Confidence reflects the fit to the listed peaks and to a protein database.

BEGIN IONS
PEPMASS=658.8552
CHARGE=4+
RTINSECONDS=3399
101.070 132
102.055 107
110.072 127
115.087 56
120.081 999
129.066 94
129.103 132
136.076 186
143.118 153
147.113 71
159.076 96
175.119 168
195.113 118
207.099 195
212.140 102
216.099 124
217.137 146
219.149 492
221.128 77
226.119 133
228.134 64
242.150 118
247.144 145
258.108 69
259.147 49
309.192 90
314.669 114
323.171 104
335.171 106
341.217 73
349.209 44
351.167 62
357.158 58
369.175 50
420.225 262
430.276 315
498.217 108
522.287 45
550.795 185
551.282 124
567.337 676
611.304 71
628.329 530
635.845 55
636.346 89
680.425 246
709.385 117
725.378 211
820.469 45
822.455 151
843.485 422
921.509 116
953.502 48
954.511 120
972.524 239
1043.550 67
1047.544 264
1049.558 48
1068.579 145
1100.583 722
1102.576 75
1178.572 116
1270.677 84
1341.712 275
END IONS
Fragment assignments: 175.119 -> y1+ +R, 430.276 -> y4+ +GVV, 567.337 -> y5+ +H, 680.425 -> y6+ +I, 843.485 -> y7+ +Y, 972.524 -> y8+ +E, 1043.550 -> y9+ +A, 522.287 -> y9++, 1100.583 -> y10+ +G, 550.795 -> y10++, 1270.677 -> y12+ +GI, 635.845 -> y12++, 1341.712 -> y13+ +A, 954.511 -> y18++, 628.329 -> b5+, 314.669 -> b5++, 725.378 -> b6+ +P, 1047.544 -> b9+ +PPQ, 1178.572 -> b10+ +M, 369.175 -> b3-H2O+, 611.304 -> b5-NH3+, 129.066 -> int. AG, 195.113 -> int. PP, 226.119 -> int. QP, 228.134 -> int. GIG, 242.150 -> int. IQ, 258.108 -> int. GAE, 323.171 -> int. QPP, 357.158 -> int. PQM, 420.225 -> int. QPPP, 101.070 -> Q immonium, 102.055 -> E immonium, 110.072 -> H immonium, 136.076 -> Y immonium
Hits:
1) KEEIQPPPQMIAGIGAEYIHGVVR | 99%
PTMs: none | Chemical formula: C118H190N32O34S | Precursor error: +2.8 ppm | Matched intensity: 60% | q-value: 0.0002

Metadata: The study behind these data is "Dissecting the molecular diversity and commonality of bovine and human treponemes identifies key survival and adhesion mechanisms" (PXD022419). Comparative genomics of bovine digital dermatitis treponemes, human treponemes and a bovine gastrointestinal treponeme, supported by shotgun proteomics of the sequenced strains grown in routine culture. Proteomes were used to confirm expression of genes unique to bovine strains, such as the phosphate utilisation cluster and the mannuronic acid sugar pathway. Sample conditions: organism: Treponema pedis; material: cell pellet. Proteins were proteolysed with trypsin. Recorded on Q Exactive.